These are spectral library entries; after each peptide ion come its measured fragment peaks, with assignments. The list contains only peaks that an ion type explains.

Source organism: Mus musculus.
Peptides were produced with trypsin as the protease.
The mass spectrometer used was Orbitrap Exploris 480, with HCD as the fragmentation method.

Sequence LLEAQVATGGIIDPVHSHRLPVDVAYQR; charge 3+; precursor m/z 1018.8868
175.119 = 60 y1
199.180 = 124 a2
200.103 = 62 internal AQ
227.175 = 137 b2
243.135 = 36 internal LE
299.171 = 37 internal AQV
311.135 = 50 internal EAQ-H2O
314.171 = 40 internal LEA
329.145 = 68 internal EAQ
356.218 = 93 b3
427.255 = 67 b4
442.227 = 48 internal LEAQ
555.313 = 63 b5
636.346 = 220 y5
654.384 = 51 b6
720.888 = 28 y12 2+
789.415 = 36 y13 2+
878.967 = 55 y15-NH3 2+
887.479 = 1000 y15 2+
944.992 = 45 y16 2+
947.489 = 36 y8
1001.533 = 81 y17 2+
1058.084 = 31 y18 2+
1086.593 = 81 y19 2+
1115.103 = 213 y20 2+
1157.111 = 25 y21-NH3 2+
1165.622 = 227 y21 2+
1192.132 = 31 y22-H2O 2+
1192.634 = 61 y22-NH3 2+
1201.141 = 389 y22 2+
1242.163 = 27 y23-NH3 2+
1250.672 = 200 y23 2+
1306.195 = 35 y24-NH3 2+
1314.705 = 53 y24 2+
1414.744 = 33 y26 2+
Confidence in the match: 99%

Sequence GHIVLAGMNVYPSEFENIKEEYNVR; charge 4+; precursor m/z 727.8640
110.071 = 177 immonium H
120.081 = 1000 immonium F
136.075 = 927 immonium Y
157.097 = 275 internal PS-CO
175.119 = 153 y1
185.092 = 122 internal PS
195.088 = 211 b2
228.135 = 113 internal NI
296.122 = 115 internal PSE-H2O
308.171 = 237 b3
314.134 = 117 internal PSE
407.239 = 197 b4
520.323 = 193 b5
551.294 = 178 y4
585.281 = 128 y14 3+
591.360 = 265 b6
648.382 = 439 b7
680.338 = 207 y5
704.288 = 106 internal PSEFEN
720.859 = 173 y11 2+
779.421 = 298 b8
809.377 = 406 y6
828.897 = 247 y13 2+
868.912 = 159 y14-NH3 2+
877.424 = 992 y14 2+
893.465 = 545 b9
937.471 = 522 y7
958.951 = 229 y15 2+
992.536 = 236 b10
1050.559 = 119 y8
1164.593 = 243 y9
1293.635 = 140 y10
Confidence in the match: 99%

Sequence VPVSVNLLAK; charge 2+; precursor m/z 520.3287
129.102 = 122 y1-H2O
130.086 = 82 y1-NH3
147.113 = 123 y1
169.133 = 882 a2
187.107 = 27 internal VS
197.128 = 469 b2
199.180 = 71 internal LL-CO
200.139 = 45 y2-H2O
201.123 = 29 y2-NH3
214.119 = 27 internal VN
218.150 = 126 y2
227.177 = 52 internal LL
228.134 = 50 internal NL
266.152 = 27 internal PVS-H2O
284.160 = 65 internal PVS
296.197 = 24 b3
301.150 = 112 internal SVN
327.204 = 28 internal VNL
331.235 = 95 y3
341.219 = 55 internal NLL
365.218 = 50 b4-H2O
400.219 = 25 internal VSVN
414.234 = 166 internal SVNL
444.318 = 55 y4
461.790 = 52 y9-H2O 2+
470.795 = 408 y9 2+
482.297 = 24 b5
497.273 = 48 internal PVSVN
558.359 = 108 y5
610.354 = 100 internal PVSVNL
657.428 = 98 y6
709.424 = 21 b7
744.460 = 1000 y7
843.529 = 464 y8
940.584 = 151 y9
Confidence in the match: 99%